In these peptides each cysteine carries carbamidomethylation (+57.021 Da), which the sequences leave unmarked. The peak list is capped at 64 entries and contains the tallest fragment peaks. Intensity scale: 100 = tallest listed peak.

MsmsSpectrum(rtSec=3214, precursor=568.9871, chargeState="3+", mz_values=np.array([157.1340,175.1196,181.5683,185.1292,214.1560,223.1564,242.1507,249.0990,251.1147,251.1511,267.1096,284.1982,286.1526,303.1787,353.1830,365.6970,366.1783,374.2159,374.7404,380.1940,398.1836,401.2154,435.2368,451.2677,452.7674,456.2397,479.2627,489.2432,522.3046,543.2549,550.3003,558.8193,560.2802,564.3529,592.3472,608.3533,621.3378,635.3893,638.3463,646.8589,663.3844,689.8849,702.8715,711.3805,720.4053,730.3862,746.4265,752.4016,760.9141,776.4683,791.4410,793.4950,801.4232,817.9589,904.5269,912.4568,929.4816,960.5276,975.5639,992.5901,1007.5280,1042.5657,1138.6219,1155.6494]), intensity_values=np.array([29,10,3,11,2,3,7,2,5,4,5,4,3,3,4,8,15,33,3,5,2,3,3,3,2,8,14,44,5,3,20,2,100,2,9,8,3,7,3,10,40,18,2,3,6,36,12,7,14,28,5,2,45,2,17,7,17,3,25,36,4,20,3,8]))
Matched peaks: a2 = 157.1340, y1 = 175.1196, b2 = 185.1292, int. IQ-CO = 214.1560, int. HI-CO = 223.1564, int. IQ = 242.1507, int. EH-H2O = 249.0990, int. HI = 251.1511, int. EH = 267.1096, b3 = 284.1982, y2-NH3 = 286.1526, y2 = 303.1787, y6++ = 365.6970, int. VEH = 366.1783, y3 = 374.2159, int. EHI = 380.1940, y7++ = 401.2154, b8++ = 452.7674, y8-H2O++ = 456.2397, int. LVEH = 479.2627, y4 = 489.2432, a5 = 522.3046, y5-NH3 = 543.2549, b5 = 550.3003, y5 = 560.2802, a6 = 635.3893, y11-NH3++ = 638.3463, y11++ = 646.8589, b6 = 663.3844, y12-NH3++ = 702.8715, y12++ = 711.3805, y6 = 730.3862, y13-NH3++ = 752.4016, y13++ = 760.9141, b7 = 776.4683, y7 = 801.4232, b8 = 904.5269, y8-NH3 = 912.4568, y8 = 929.4816, b9 = 975.5639, y9 = 1042.5657, y10-NH3 = 1138.6219, y10 = 1155.6494
Peptide call: ALVEHIIQAK(+42.01)ADAQR
How sure: 0.99
Competing matches: none
Mods: acetylation on K10
Elemental formula: C74H125N23O23
Theoretical neutral mass: 1703.9319 Da
Precursor mass error: +4.5 ppm
Explained intensity: 82%
Bonds covered: 13 of 14
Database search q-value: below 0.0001
Species: Saccharomyces cerevisiae
Neutral mass: 1703.939 Da
Order not shown by the fragments: A1-L2

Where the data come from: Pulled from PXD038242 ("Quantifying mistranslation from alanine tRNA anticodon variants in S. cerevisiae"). Material from Saccharomyces cerevisiae was analysed. Sample details: material: cells; medium: medium lacking leucine and uracil. Proteolysis: trypsin. Recorded with HCD fragmentation (instrument: Orbitrap Eclipse).